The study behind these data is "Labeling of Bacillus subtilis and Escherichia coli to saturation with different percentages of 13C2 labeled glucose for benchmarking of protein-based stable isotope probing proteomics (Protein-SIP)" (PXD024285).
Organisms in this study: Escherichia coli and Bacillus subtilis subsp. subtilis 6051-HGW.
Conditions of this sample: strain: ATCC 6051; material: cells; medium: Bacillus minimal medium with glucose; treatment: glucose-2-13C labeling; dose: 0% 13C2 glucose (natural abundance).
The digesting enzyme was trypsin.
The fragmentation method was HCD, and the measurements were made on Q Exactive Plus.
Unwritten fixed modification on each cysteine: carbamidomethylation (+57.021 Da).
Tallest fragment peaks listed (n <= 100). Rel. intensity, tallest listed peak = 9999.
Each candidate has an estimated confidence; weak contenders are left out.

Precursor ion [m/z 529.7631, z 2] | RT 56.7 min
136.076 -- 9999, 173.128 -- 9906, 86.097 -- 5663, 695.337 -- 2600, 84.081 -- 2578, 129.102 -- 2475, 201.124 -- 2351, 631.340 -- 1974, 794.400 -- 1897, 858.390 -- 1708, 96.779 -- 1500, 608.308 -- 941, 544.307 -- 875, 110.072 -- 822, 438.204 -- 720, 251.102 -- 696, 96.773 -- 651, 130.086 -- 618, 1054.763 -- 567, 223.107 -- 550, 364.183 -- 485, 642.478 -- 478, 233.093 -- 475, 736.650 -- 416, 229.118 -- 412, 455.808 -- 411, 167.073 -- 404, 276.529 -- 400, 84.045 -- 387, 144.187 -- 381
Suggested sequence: SLYSGISGM[Oxidation]K, probability 0.90
Modifications: oxidation on M9
Precursor error: +0.2 ppm
Intensity explained: 87%
Bond coverage: 4 of 9
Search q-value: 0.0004
From protein: Flagellar basal-body rod protein FlgG (flgG, P23446)
Taxon: Bacillus subtilis
Neutral mass: 1057.512 Da
Peaks accounted for: [(136.076, "imm. Y"), (173.128, "a2"), (86.097, "imm. L/I"), (695.337, "y7"), (84.081, "imm. K-NH3"), (129.102, "y1-H2O"), (201.124, "b2"), (631.340, "y7-CH4SO"), (794.400, "y8-CH4SO"), (858.390, "y8"), (608.308, "y6"), (544.307, "y6-CH4SO"), (438.204, "y4"), (251.102, "internal YS"), (130.086, "y1-NH3"), (223.107, "internal YS-CO"), (364.183, "b3"), (233.093, "internal YS-H2O")]